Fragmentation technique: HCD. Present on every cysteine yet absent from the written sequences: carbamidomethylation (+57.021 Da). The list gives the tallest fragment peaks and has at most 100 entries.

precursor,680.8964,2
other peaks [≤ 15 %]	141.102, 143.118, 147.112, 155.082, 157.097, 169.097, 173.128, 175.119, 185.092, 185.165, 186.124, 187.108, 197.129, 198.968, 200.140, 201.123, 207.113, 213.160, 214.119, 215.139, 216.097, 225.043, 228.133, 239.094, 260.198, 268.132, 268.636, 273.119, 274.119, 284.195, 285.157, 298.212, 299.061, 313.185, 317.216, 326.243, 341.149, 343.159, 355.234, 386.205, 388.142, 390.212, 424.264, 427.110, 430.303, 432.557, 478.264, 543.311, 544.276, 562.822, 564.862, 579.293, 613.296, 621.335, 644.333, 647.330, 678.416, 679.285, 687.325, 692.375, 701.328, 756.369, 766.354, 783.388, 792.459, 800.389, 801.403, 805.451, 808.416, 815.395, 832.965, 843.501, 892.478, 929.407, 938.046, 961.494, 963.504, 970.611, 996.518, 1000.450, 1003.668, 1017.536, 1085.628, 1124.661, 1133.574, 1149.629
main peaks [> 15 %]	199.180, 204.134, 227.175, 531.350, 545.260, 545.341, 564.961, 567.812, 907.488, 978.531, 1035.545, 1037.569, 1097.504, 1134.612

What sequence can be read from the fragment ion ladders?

The precursor, m/z 680.8964 with charge state 2+, has neutral mass 1359.778 Da.

y series, read from the C-terminus, beginning at water plus a proton (19.018):
y1 147.112: +128.094 = K
y2 204.134: +57.022 = G
y3 317.216: +113.082 = L/I
y4 430.303: +113.087 = L/I
y5 531.350: +101.047 = T
y6 678.416: +147.066 = F
y7 792.459: +114.043 = N
y8 907.488: +115.029 = D
y9 978.531: +71.043 = A
y10 1035.545: +57.014 = G
y11 1134.612: +99.067 = V
Difference between MH+ and the last y ion: 226.17 = perhaps L/I + L/I

The b ladder begins at 1.007 (a proton) and is read from the N-terminus:
b2 227.175: +226.168 = perhaps L/I + L/I
b3 326.243: +99.068 = V

These steps get as far as {226.168}VGADNFTLLGK, leaving the gaps open. Read L as L or I.

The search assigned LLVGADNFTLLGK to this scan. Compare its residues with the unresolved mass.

226.168 = LL (calculated 226.168)
Total: 1359.776 Da calculated, 1359.778 Da from the precursor.

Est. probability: 0.99
Labelled peaks: 147.112 [y1], 157.097 [internal VG], 185.165 [internal LV-28], 186.124 [y2-18], 187.108 [y2-17], 197.129 [internal TL-18], 199.180 [a2], 204.134 [y2], 213.160 [internal LV], 215.139 [internal TL], 227.175 [b2], 228.133 [internal VGA], 284.195 [internal LLG], 317.216 [y3], 326.243 [b3], 343.159 [internal VGAD], 430.303 [y4], 531.350 [y5], 567.812 [y11^2], 678.416 [y6], 792.459 [y7], 907.488 [y8], 961.494 [y9-17], 978.531 [y9], 1017.536 [y10-18], 1035.545 [y10], 1134.612 [y11]